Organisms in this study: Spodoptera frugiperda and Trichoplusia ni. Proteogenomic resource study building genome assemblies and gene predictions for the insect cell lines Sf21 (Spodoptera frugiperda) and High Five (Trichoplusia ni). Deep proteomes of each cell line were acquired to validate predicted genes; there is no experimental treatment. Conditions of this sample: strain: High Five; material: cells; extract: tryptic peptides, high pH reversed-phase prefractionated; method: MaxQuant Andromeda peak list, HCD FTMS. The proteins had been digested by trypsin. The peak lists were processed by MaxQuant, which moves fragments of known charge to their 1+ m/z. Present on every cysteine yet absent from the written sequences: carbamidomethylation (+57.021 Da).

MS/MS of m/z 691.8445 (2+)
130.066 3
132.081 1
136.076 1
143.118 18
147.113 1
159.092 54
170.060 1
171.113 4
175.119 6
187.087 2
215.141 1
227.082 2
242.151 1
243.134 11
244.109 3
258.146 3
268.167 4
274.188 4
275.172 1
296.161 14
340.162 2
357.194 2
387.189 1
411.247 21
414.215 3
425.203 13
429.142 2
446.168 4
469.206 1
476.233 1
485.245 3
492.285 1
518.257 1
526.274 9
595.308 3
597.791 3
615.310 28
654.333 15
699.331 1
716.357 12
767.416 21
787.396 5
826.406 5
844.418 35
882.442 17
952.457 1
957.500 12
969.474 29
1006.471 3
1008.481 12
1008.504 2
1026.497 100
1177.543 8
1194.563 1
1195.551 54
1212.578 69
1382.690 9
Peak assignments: y1 +R 175.119, y2 +V 274.188, y3 +H 411.247, y4 +D 526.274, y5 +Q 654.333, y6 +L 767.416, y7 +D 882.442, y8 +S 969.474, y8^2 485.245, y9 +G 1026.497, y10 +W 1212.578, b2 +GI 171.113, b3 +W 357.194, b4 +G 414.215, y8-NH3 952.457, y8-H2O^2 476.233, y9-H2O 1008.481, y10-H2O 1194.563, y10-NH3 1195.551, y10-H2O^2 597.791, a2 143.118, precursor 1382.690, internal-LQ 242.151, internal-WG 244.109, internal-WGSD 446.168, Imm-W 159.092
Proposed peptides:
- GIWGSDLQDHVR, firm, 99%
Molecular formula: C60H91N19O19; Calculated mass: 1381.6739 Da; Error: +0.4 ppm; Share of listed intensity explained: 72%; Backbone bonds with an ion: 10 of 11; From protein: Staphylococcal nuclease domain-containing protein 1 (LOC113498757, A0A7E5W287); Position in protein: 151-162; Precursor neutral mass: 1381.674 Da; Residues whose order the peaks leave open: G1-I2